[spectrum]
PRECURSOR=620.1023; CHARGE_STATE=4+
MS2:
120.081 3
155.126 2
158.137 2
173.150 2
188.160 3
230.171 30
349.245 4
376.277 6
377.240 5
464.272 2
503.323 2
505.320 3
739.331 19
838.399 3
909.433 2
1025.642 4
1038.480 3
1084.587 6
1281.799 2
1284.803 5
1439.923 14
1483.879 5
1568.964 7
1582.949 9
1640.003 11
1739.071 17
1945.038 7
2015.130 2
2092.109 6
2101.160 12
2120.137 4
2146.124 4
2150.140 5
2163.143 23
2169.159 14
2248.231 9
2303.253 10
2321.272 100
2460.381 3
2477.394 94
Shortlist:
  [TMT6plex]-FSC[Carbamidomethyl]DVAEGK[TMT6plex]YK[TMT6plex]EK[TMT6plex] (0.99)
Molecular formula: C100[13C]16H185N21[15N]4O31S
Theoretical neutral mass: 2476.3807 Da
Intensity explained: 51%
Cleavages seen: 9 of 12
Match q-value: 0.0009
Protein match: Glycogen debranching enzyme (AGL, P35573)
Taxon: Homo sapiens
Explained peaks: y1 (376.277); y2 (505.320); y4 (1025.642); y6 (1439.923); y7 (1568.964); y8 (1640.003); y9 (1739.071); y12 (2101.160); b1 (377.240); b2 (464.272); b4 (739.331); b5 (838.399); b6 (909.433); b7 (1038.480); a1 (349.245); p (2477.394); immonium F (120.081); cleaved tag (230.171)

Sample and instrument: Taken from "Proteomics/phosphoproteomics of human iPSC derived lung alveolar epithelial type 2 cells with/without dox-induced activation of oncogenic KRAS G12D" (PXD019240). Sample: Homo sapiens. Experimental condition: strain: iPSC line with NKX2-1 GFP and SFTPC tdTomato reporters; material: iPSC-derived alveolar epithelial type 2 cells; genotype: doxycycline-inducible KRAS G12D in AAVS1; extract: whole proteome; tmt mix: doxycycline vs vehicle. Peptides were generated by digestion with trypsin. Measurements were performed with Q Exactive HF-X as the instrument. Processing: isotope clusters collapsed and converted to charge 1; other peaks left as measured.